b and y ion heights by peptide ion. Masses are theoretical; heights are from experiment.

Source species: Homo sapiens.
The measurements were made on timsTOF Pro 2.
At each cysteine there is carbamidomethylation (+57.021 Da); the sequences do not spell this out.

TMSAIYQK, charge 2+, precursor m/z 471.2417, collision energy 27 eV
233.095 209 <b(2)>
275.171 279 <y(2)>
320.127 423 <b(3)>
391.165 298 <b(4)>
438.235 558 <y(3)>
504.249 326 <b(5)>
551.319 228 <y(4)>
622.356 47 <y(5)>
667.312 251 <b(6)>
709.388 1000 <y(6)>
840.428 284 <y(7)>

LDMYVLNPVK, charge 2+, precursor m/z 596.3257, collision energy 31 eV
229.118 371 <b(2)>
343.234 395 <y(3)>
360.159 322 <b(3)>
457.277 499 <y(4)>
523.222 174 <b(4)>
570.361 779 <y(5)>
622.291 128 <b(5)>
669.429 1000 <y(6)>
735.375 76 <b(6)>
832.493 302 <y(7)>
849.417 199 <b(7)>
946.470 90 <b(8)>
963.533 945 <y(8)>
1045.539 155 <b(9)>
1078.560 504 <y(9)>

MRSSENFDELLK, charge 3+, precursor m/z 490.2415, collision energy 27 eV
260.197 516 <y(2)>
288.149 299 <b(2)>
296.131 348 <b(5)^2>
373.281 375 <y(3)>
375.181 60 <b(3)>
382.713 408 <y(6)^2>
462.213 234 <b(4)>
502.324 810 <y(4)>
591.255 375 <b(5)>
617.350 799 <y(5)>
669.338 397 <y(11)^2>
705.298 1000 <b(6)>
764.419 375 <y(6)>
852.367 473 <b(7)>
878.462 174 <y(7)>
1007.504 54 <y(8)>
1096.436 261 <b(9)>

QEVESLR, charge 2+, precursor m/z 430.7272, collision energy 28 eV
258.108 187 <b(2)>
288.203 129 <y(2)>
357.177 64 <b(3)>
375.235 292 <y(3)>
504.278 1000 <y(4)>
573.251 55 <b(5)>
603.346 919 <y(5)>
686.336 29 <b(6)>
732.389 209 <y(6)>

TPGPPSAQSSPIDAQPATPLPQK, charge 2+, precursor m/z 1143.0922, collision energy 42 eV
372.224 351 <y(3)>
537.267 365 <b(6)>
582.361 1000 <y(5)>
851.499 905 <y(8)>
1235.590 500 <b(13)>

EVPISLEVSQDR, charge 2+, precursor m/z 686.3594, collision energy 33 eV
229.118 305 <b(2)>
290.146 63 <y(2)>
326.171 339 <b(3)>
418.204 172 <y(3)>
439.255 299 <b(4)>
505.237 494 <y(4)>
526.287 414 <b(5)>
604.305 581 <y(5)>
639.371 155 <b(6)>
733.348 558 <y(6)>
768.414 138 <b(7)>
846.432 540 <y(7)>
867.482 368 <b(8)>
933.464 1000 <y(8)>
954.514 247 <b(9)>
1046.548 431 <y(9)>
1143.600 598 <y(10)>

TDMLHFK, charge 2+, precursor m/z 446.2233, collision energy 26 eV
294.181 437 <y(2)>
348.122 422 <b(3)>
431.240 363 <y(3)>
461.206 148 <b(4)>
544.324 504 <y(4)>
598.265 400 <b(5)>
675.365 422 <y(5)>
790.392 1000 <y(6)>

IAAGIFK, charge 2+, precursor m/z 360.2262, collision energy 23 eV
294.181 221 <y(2)>
313.187 74 <b(4)>
407.265 123 <y(3)>
426.271 58 <b(5)>
464.287 88 <y(4)>
535.324 271 <y(5)>
606.361 1000 <y(6)>

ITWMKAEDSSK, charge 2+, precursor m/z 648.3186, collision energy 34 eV
401.218 266 <b(3)>
636.284 722 <y(6)>
764.378 886 <y(7)>
895.419 165 <y(8)>
1081.498 1000 <y(9)>